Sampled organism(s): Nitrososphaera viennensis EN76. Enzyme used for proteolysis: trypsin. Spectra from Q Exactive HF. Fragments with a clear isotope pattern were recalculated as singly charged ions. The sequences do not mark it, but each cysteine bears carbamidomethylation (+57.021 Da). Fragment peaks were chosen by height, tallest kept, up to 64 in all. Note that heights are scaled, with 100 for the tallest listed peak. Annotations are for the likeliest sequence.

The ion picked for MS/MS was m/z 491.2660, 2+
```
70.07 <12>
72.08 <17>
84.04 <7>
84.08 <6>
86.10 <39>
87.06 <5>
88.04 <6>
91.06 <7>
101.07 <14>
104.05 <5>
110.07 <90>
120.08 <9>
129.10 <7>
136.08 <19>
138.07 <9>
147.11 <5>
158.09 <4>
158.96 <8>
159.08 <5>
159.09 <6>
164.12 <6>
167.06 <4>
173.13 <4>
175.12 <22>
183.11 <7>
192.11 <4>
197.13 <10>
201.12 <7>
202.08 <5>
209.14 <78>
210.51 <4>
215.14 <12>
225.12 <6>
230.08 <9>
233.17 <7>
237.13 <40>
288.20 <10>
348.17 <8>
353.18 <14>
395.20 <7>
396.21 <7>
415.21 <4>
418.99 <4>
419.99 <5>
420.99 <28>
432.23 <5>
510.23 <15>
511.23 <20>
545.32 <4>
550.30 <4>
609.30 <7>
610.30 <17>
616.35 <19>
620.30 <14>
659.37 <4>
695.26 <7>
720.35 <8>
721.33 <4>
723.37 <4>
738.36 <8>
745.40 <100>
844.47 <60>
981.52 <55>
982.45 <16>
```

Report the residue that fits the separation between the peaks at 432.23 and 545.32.
Spacing 113.09 -> leucine or isoleucine (L/I), residue mass 113.08.

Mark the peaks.
- y6, 745.40
- imm. H, 110.07
- a2, 209.14
- y7, 844.47
- precursor, 981.52
- b2, 237.13
- imm. L/I, 86.10
- y1, 175.12
- y5, 616.35
- imm. V, 72.08
- b3-18, 348.17
- imm. E-18, 84.04
- b7-18^2, 395.20
- imm. W, 159.09
- y3, 432.23
- y3-17, 415.21
- b5, 550.30
- y4, 545.32
- y1-17, 158.09

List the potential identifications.
HVEAIWAR
Assignment confidence: confident, 99%

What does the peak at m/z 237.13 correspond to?
At m/z 237.13: b2, corresponding to the first 2 residues (HV), charge 1+.

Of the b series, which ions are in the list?
b2 and b5.

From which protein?
Putative glycosyltransferase family 2 (NVIE_011320, A0A060HIL1), residues 272 to 279.

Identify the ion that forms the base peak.
Peak m/z 745.40 -> y6: the last 6 residues (EAIWAR), charge 1+.